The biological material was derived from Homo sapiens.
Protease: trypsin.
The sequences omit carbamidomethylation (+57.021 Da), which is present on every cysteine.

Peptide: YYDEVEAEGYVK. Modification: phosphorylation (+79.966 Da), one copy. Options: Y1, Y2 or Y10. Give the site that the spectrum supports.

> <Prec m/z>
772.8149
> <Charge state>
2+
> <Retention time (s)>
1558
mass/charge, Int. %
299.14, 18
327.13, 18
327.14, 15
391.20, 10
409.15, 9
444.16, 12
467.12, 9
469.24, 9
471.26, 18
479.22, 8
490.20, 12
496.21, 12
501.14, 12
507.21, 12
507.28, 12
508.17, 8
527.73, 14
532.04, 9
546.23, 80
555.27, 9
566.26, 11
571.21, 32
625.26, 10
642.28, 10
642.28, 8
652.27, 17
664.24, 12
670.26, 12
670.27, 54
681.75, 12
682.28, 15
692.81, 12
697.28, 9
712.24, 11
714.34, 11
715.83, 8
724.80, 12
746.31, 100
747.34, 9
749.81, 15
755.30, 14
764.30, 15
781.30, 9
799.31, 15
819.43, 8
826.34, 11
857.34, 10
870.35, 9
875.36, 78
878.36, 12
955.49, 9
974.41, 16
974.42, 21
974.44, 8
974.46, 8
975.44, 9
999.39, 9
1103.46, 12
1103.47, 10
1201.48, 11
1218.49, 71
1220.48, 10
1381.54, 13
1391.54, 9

YYDEVEAEGY[+79.9663]VK, with Y10 as the site. Take y4 at 546.23, y6 at 746.31 and y7 at 875.36: this evidence fits Y10 and not Y2. Looking at y4 at 546.23, y6 at 746.31 and y7 at 875.36, the match is with Y10, not with Y1.

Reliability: 99%
What each peak is:
mz,ion
299.14,a2
327.13,b2
501.14,int. AEGY[+79.9663]
507.21,int. YDEV
546.23,y4
571.21,b4
642.28,a5
652.27,b5-H2O
670.27,b5
682.28,y11-H2O++
746.31,y6
764.30,prec-NH3++
781.30,b6-H2O
799.31,b6
857.34,y7-H2O
870.35,b7
875.36,y7
974.42,y8
999.39,b8
1103.47,y9
1218.49,y10
1381.54,y11